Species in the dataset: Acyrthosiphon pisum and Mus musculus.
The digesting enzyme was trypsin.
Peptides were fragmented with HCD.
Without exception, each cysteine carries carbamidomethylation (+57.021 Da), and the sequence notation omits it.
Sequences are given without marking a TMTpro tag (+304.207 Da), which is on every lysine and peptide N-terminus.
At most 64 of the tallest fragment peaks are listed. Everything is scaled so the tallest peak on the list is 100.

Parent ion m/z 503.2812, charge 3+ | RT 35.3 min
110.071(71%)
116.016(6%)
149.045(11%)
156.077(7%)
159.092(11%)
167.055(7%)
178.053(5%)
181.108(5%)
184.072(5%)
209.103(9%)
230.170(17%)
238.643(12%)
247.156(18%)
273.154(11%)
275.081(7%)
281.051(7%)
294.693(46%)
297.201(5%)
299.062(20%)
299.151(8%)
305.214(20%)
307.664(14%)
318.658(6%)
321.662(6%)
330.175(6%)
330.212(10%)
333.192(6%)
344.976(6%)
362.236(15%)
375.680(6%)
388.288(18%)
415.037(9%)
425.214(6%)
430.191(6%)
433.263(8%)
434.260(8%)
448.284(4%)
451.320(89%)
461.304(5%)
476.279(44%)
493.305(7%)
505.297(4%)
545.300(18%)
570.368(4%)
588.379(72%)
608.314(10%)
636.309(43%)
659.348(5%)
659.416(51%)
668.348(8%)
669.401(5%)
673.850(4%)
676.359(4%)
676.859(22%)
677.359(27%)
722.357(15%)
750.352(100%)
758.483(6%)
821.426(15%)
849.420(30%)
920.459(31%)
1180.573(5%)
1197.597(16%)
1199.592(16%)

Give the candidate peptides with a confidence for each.
GNCNVAHK
Probability correct: 0.99

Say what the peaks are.
110.071 immonium H, 181.108 int(AH-CO), 209.103 int(AH), 275.081 int(NC), 294.693 y2++, 305.214 whole tag, 330.212 y3++, 362.236 b1, 448.284 a2, 451.320 y1, 476.279 b2, 570.368 y2-H2O, 588.379 y2, 608.314 a3, 636.309 b3, 659.416 y3, 722.357 a4, 750.352 b4, 758.483 y4, 821.426 a5, 849.420 b5, 920.459 b6